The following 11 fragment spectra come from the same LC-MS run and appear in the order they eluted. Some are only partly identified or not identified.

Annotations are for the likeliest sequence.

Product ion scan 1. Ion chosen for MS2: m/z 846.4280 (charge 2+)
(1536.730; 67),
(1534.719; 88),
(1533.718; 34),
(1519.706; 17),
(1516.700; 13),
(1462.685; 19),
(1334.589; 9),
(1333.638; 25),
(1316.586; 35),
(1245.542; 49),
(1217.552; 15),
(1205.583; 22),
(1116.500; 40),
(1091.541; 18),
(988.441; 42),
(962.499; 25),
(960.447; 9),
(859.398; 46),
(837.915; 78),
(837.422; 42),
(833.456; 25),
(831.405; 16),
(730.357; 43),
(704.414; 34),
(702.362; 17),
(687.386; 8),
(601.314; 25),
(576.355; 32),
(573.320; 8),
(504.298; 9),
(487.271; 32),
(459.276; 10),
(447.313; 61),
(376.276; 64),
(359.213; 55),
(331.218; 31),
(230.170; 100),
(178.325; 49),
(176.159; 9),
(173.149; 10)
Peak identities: 376.28 y(1) +K(+229.16), 447.31 y(2) +A, 576.36 y(3) +E, 704.41 y(4) +Q, 833.46 y(5) +E, 962.50 y(6) +E, 1091.54 y(7) +E, 1205.58 y(8) +N, 1333.64 y(9) +Q, 359.21 b(1) +(+229.16)-E, 487.27 b(2) +Q, 601.31 b(3) +N, 730.36 b(4) +E, 859.40 b(5) +E, 988.44 b(6) +E, 1116.50 b(7) +Q, 1245.54 b(8) +E, 1316.59 b(9) +A, 687.39 y(4)-NH3, 331.22 a(1), 459.28 a(2), 573.32 a(3), 702.36 a(4), 831.41 a(5), 960.45 a(6), 1217.55 a(8), 837.42 p-H2O++, 837.92 p-NH3++, 230.17 cleaved tag
Peptide: (+229.16)-EQNEEEQEAK(+229.16)
Confidence: fair
Competing matches: none close

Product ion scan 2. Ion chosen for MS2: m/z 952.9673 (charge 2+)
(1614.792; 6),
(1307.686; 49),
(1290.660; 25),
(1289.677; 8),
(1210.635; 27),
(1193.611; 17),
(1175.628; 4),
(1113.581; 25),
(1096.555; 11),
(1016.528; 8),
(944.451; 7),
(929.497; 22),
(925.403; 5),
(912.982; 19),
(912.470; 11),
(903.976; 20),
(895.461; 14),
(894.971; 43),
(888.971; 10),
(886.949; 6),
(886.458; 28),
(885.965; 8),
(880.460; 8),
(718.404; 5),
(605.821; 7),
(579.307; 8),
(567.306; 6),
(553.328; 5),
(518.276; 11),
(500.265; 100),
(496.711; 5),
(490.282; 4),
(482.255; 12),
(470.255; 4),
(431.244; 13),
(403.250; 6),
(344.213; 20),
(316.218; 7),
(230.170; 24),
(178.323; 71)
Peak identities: 718.40 y(4), 929.50 y(6) +PN, 1016.53 y(7) +S, 1113.58 y(8) +P, 1210.64 y(9) +P, 605.82 y(9)++, 1307.69 y(10) +P, 344.21 b(1) +(+229.16)-N, 431.24 b(2) +S, 912.47 y(6)-NH3, 1096.56 y(8)-NH3, 1193.61 y(9)-NH3, 1289.68 y(10)-H2O, 1290.66 y(10)-NH3, 500.27 b(3)-H3PO4, 316.22 a(1), 403.25 a(2), 903.98 p-H3PO4++, 944.45 p-NH3++, 230.17 cleaved tag
Peptide: (+229.16)-NSS(+79.97)PPPSPNK(+229.16)NNN
Confidence: firm
Competing matches: none close
Molecular formula: C71[13C]8H128N21[15N]2O29P

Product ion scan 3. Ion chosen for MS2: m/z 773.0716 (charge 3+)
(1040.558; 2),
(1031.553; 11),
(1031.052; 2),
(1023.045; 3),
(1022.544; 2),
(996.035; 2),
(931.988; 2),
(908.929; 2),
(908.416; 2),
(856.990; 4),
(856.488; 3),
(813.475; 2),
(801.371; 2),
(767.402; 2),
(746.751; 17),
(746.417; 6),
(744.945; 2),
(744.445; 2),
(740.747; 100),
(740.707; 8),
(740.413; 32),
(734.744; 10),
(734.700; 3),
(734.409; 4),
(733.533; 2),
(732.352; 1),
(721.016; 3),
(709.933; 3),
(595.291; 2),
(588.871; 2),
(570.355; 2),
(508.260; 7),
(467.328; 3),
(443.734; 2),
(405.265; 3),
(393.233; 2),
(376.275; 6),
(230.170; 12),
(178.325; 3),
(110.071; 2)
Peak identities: 376.28 y(1) +K(+229.16), 733.53 y(2) +K(+229.16), 467.33 y(4)++ +SI, 588.87 y(6)++ +NE, 709.93 y(8)++ +LE, 393.23 b(1) +(+229.16)-Y, 508.26 b(2) +N(+0.98), 744.45 y(9)-H2O++, 856.49 y(11)-H3PO4++, 801.37 b(5)-H3PO4, 740.41 p-H3PO4+++, 767.40 p-NH3+++, 110.07 Imm-H, 230.17 cleaved tag, 744.95 y(9)-H2O++ 13C, 856.99 y(11)-H3PO4++ 13C
Peptide: (+229.16)-YN(+0.98)S(+79.97)HSLENESIK(+229.16)K(+229.16)
Confidence: fair
Competing matches: none close

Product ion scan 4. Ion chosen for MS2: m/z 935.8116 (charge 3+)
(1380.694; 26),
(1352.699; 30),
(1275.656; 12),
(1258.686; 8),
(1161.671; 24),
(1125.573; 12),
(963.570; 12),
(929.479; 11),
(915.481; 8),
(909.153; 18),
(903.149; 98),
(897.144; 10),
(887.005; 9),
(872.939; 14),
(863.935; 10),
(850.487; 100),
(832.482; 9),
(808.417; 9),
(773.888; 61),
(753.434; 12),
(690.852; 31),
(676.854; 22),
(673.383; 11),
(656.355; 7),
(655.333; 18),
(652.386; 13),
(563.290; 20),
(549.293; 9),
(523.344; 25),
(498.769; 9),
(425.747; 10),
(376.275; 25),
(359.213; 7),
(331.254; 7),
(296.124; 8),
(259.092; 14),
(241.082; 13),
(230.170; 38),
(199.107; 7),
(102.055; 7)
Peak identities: 376.28 y(1) +K(+229.16), 523.34 y(2) +F, 359.21 b(1) +(+229.16)-E, 673.38 b(4) +ASR, 498.77 b(7)++ +PPE, 1125.57 b(8) +E, 563.29 b(8)++, 655.33 b(10)++ +PS, 1380.69 b(11) +A, 690.85 b(11)++, 832.48 y(5)-NH3, 656.36 b(4)-NH3, 773.89 b(13)-H3PO4++, 872.94 b(15)-H3PO4++, 1352.70 a(11), 929.48 p-H2O+++, 102.06 Imm-E, 230.17 cleaved tag
Peptide: (+229.16)-EASRPPEEPSAPS(+79.97)PTLPTQFK(+229.16) via the M+1 peak
Confidence: good
Competing matches: none close
Molecular formula: C116[13C]8H197N28[15N]2O41P

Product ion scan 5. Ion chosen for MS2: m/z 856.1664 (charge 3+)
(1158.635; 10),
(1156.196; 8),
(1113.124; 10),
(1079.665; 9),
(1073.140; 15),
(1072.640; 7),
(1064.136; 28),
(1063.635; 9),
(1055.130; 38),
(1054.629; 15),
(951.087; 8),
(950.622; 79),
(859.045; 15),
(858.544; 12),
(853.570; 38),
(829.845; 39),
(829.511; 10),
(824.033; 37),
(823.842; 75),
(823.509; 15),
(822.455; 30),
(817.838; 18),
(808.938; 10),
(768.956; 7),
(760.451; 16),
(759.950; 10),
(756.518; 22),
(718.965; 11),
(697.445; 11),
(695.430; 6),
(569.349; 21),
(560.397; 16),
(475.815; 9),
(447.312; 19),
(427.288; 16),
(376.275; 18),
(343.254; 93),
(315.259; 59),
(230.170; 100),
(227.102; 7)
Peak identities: 376.28 y(1) +K(+229.16), 447.31 y(2) +A, 560.40 y(3) +L, 756.52 y(5) +PV, 853.57 y(6) +P, 427.29 y(6)++, 950.62 y(7) +P, 475.82 y(7)++, 1079.67 y(8) +E, 718.97 y(9)++ +K(+229.16), 824.03 y(11)++ +PI, 343.25 b(1) +(+229.16)-I, 569.35 b(3) +PE, 808.94 b(10)++, 858.54 y(12)-H3PO4++, 1063.64 y(16)-H3PO4++, 822.46 b(6)-H3PO4, 695.43 b(9)-H3PO4++, 759.95 b(10)-H3PO4++, 315.26 a(1), 823.51 p-H3PO4+++, 227.10 PE internal, 697.45 PIK(+229.16)E internal, 230.17 cleaved tag, 760.45 b(10)-H3PO4++ 13C, 859.05 y(12)-H3PO4++ 13C
Peptide: (+229.16)-IPEPSS(+79.97)PIK(+229.16)EPPPVLAK(+229.16)
Confidence: good
Competing matches: none close
Molecular formula: C108[13C]12H200N22[15N]3O33P

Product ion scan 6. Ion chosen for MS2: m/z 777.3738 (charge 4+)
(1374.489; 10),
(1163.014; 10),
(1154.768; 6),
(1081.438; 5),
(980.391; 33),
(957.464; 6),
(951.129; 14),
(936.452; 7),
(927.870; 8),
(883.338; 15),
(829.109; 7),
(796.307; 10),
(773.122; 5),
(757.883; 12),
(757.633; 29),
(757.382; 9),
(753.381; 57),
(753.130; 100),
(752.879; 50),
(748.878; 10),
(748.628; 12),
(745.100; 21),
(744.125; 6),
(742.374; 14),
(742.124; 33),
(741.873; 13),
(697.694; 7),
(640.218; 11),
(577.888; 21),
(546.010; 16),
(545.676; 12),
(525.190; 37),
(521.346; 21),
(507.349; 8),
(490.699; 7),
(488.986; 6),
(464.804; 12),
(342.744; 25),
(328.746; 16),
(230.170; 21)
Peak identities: 525.19 y(5), 640.22 y(6) +D, 796.31 y(8) +GV, 883.34 y(9) +S, 980.39 y(10) +P, 490.70 y(10)++, 1081.44 y(11) +T, 1374.49 y(14) +GC(+45.99)S, 342.74 b(2)++ +(+229.16)-PK(+229.16), 464.80 b(4)++ +PF, 521.35 b(5)++ +I, 1154.77 b(6) +I, 577.89 b(6)++, 488.99 b(9)+++ +PGR, 927.87 y(19)-H3PO4++, 1163.01 y(23)-H3PO4++, 752.88 p-H3PO4++++, 773.12 p-NH3++++, 230.17 cleaved tag, 753.13 p-H3PO4++++ 13C, 753.38 p-H3PO4++++ 13C2
Peptide: (+229.16)-PK(+229.16)PFIIPGRTS(+79.97)GC(+45.99)STPSGVDC(+45.99)GSGR
Confidence: fair
Competing matches: (+229.16)-PK(+229.16)PFIIPGRT(+79.97)SGC(+45.99)STPSGVDC(+45.99)GSGR - speculative; (+229.16)-PK(+229.16)PFIIPGRTSGC(+45.99)S(+79.97)TPSGVDC(+45.99)GSGR - speculative
The fragments leave the site open.

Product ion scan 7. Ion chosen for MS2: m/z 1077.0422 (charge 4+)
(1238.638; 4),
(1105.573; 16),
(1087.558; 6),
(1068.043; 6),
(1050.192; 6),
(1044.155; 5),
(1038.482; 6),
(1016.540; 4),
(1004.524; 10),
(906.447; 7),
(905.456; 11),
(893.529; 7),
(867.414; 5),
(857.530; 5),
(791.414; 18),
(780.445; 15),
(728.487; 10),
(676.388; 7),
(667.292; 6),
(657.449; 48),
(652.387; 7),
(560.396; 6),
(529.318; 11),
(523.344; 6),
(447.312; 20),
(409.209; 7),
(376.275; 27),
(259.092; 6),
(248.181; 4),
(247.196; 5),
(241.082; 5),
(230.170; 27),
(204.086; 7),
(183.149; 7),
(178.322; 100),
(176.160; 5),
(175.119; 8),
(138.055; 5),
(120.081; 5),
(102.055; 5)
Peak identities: 376.28 y(1) +K(+229.16), 447.31 y(2) +A, 560.40 y(3) +L, 657.45 y(4) +P, 728.49 y(5) +A, 857.53 y(6) +E, 529.32 b(3) +(+229.16)-VAE, 676.39 b(4) +F, 791.41 b(5) +N(+0.98), 905.46 b(6) +N, 1004.52 b(7) +V, 1105.57 b(8) +T, 1087.56 b(8)-H2O, 241.08 EE-H2O internal, 259.09 EE internal, 102.06 Imm-E, 120.08 Imm-F, 230.17 cleaved tag
Peptide: (+229.16)-VAEFN(+0.98)NVTPLSEEEVTSVK(+229.16)DM(+15.99)SPSAET(+79.97)EAPLAK(+229.16) via the M+1 peak
Confidence: good
Competing matches: none close
Molecular formula: C175[13C]12H303N39[15N]3O68PS

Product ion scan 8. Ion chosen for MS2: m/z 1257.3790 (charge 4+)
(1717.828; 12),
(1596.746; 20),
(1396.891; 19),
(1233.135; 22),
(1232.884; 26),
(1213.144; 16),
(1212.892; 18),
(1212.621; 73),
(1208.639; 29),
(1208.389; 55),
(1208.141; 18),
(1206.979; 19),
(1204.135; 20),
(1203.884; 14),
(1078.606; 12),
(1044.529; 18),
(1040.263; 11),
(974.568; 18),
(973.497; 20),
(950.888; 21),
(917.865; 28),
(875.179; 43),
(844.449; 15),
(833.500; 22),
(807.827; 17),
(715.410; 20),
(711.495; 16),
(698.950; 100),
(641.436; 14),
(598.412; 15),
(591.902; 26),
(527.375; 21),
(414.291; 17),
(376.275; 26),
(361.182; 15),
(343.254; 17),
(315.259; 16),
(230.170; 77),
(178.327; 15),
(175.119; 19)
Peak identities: 175.12 y(1) +R, 361.18 y(3) +GE, 715.41 y(6) +QLL, 844.45 y(7) +E, 973.50 y(8) +E, 1044.53 y(9) +A, 1212.62 y(11) +PA, 343.25 b(1) +(+229.16)-I, 414.29 b(2) +A, 527.38 b(3) +L, 598.41 b(4) +A, 711.50 b(5) +L, 591.90 b(7)++ +NK(+229.16), 641.44 b(8)++ +V, 1396.89 b(9) +D, 698.95 b(9)++, 833.50 b(12)++ +GPD, 807.83 b(17)+++, 1596.75 y(15)-H3PO4, 315.26 a(1), 230.17 cleaved tag
Peptide: (+229.16)-IALALNK(+229.16)VDGPDVALK(+229.16)DS(+79.97)DQVAQSDGEES(+79.97)PAAEEQLLGER via the M+1 peak
Confidence: tentative
Competing matches: (+229.16)-IALALNK(+229.16)VDGPDVALK(+229.16)DSDQVAQS(+79.97)DGEES(+79.97)PAAEEQLLGER via the M+1 peak - speculative
The fragments leave the site open.

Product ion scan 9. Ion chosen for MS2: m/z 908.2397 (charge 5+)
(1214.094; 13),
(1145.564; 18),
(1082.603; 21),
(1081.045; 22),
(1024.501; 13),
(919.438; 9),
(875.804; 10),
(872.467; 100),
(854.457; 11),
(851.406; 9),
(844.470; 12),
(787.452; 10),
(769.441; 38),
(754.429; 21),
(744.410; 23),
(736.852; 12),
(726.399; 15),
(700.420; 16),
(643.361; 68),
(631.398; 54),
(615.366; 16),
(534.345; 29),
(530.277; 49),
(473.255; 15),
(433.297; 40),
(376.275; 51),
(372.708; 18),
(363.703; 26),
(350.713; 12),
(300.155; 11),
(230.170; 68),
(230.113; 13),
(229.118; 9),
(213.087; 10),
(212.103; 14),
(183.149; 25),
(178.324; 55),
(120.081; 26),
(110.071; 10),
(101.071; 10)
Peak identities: 376.28 y(1) +K(+229.16), 433.30 y(2) +G, 534.35 y(3) +T, 631.40 y(4) +P, 473.26 b(2) +(+229.16)-NE, 530.28 b(3) +G, 643.36 b(4) +I, 744.41 b(5) +T, 872.47 b(6) +Q, 1082.60 b(8) +PL, 700.42 y(5)-H3PO4, 350.71 y(5)-H3PO4++, 787.45 y(6)-H3PO4, 726.40 b(5)-H2O, 854.46 b(6)-H2O, 615.37 a(4), 844.47 a(6), 212.10 TQ-H2O internal, 213.09 PD internal, 229.12 ID internal, 230.11 TQ internal, 300.16 EGI internal, 754.43 PDSPK(+229.16) internal, 101.07 Imm-Q, 120.08 Imm-F, 230.17 cleaved tag
Peptide: (+229.16)-NEGITQPLPDSPK(+229.16)PM(+15.99)GTDQAIDALSSDFTC(+45.99)SS(+79.97)PTGK(+229.16) via the M+2 peak
Confidence: fair
Competing matches: none close

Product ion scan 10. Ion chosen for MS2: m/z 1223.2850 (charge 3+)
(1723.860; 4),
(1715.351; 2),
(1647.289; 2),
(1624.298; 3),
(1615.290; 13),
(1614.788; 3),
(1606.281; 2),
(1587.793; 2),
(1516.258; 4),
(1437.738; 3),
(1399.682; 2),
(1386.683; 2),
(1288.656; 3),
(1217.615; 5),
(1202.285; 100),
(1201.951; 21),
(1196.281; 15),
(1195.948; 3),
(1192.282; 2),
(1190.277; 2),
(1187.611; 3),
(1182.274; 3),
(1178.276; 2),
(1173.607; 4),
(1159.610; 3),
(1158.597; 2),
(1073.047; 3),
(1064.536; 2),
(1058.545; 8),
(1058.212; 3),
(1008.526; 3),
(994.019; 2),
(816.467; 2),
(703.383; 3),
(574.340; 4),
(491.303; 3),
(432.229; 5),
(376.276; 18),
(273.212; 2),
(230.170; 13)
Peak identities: 376.28 y(1) +K(+229.16), 491.30 y(2) +N(+0.98), 1008.53 y(6), 432.23 b(2) +(+229.16)-SD, 1159.61 b(8), 1288.66 b(9) +E, 1073.05 b(16)++, 574.34 y(3)-CH4SO, 703.38 y(4)-CH4SO, 816.47 y(5)-CH4SO, 1064.54 b(16)-NH3++, 1201.95 p-CH4SO+++, 1217.62 p-NH3+++, 230.17 cleaved tag
Peptide: (+229.16)-SDLSRELEEISERLEEAGGATSAQIEM(+15.99)N(+0.98)K(+229.16)
Confidence: fair
Competing matches: (+229.16)-SDLSRELEEISERLEEAGGATSAQIEM(+15.99)NK(+229.16) via the M+1 peak - speculative
A deamidated peptide is hard to tell from a heavier isotope of the unmodified one.

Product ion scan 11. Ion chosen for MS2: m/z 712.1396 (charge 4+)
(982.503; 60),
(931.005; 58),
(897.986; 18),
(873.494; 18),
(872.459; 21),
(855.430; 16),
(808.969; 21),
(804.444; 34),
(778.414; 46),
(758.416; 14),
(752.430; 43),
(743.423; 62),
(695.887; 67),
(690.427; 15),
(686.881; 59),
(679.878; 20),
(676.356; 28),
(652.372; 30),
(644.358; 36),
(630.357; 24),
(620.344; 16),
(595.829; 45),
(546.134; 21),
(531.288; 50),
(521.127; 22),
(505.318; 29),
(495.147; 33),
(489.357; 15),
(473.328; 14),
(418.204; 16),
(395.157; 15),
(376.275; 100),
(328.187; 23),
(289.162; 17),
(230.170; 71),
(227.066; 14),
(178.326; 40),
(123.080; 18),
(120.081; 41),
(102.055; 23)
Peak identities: -
Peptide: no reliable match

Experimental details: The sample was obtained from Mus musculus. Sample conditions: strain: C57BL/6J; material: quadriceps muscle; extract: TiO2 phosphopeptide enrichment (acetyl-lysine flow-through); sex: female; mixed groups: young, aged, aged + Corylin, pooled reference. The protein sample was treated with trypsin for digestion. Recorded on Orbitrap Fusion Lumos.